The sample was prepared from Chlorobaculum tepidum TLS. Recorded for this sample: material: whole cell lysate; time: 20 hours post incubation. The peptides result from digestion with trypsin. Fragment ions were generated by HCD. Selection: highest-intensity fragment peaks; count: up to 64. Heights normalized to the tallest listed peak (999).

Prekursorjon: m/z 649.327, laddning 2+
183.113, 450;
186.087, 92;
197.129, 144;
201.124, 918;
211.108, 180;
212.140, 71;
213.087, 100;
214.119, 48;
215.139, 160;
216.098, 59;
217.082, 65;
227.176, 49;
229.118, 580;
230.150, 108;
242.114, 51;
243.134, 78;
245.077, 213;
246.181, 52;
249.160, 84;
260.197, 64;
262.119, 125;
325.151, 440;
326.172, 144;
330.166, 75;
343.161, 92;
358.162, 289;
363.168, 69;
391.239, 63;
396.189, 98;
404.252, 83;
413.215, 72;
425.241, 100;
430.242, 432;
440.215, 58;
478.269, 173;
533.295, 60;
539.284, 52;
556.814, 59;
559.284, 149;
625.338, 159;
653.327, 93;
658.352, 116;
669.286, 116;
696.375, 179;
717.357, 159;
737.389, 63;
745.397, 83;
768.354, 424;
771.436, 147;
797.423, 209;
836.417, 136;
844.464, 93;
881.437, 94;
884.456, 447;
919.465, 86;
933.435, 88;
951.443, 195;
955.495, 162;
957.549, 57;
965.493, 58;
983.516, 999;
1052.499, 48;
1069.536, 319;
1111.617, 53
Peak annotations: 201.12 a2; 211.11 b2-H2O; 229.12 b2; 260.20 y2; 325.15 b3-H2O; 343.16 b3; 391.24 y3; 396.19 b4-H2O; 478.27 y4; 625.34 y5; 696.38 y6; 797.42 y7; 884.46 y8; 955.50 y9; 1069.54 y10
Best hit: EVNASTAFSMIK [near certain, 99%]
Theoretical neutral mass: 1296.6384 Da
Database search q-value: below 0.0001
Source protein: Rhodanese domain-containing protein (CT0514, Q8KF18)
Species: Chlorobaculum tepidum
Precursor neutral mass: 1296.639 Da
Stretches of unproven order: E1-V2, I11-K12
Another precursor seems to contribute: LDEIFNTKPDIVEPASR (3+), giving 358.16 b3; 430.24 y4; 559.28 y5; 658.35 y6; 771.44 y7; 983.52 y9; 1111.62 y10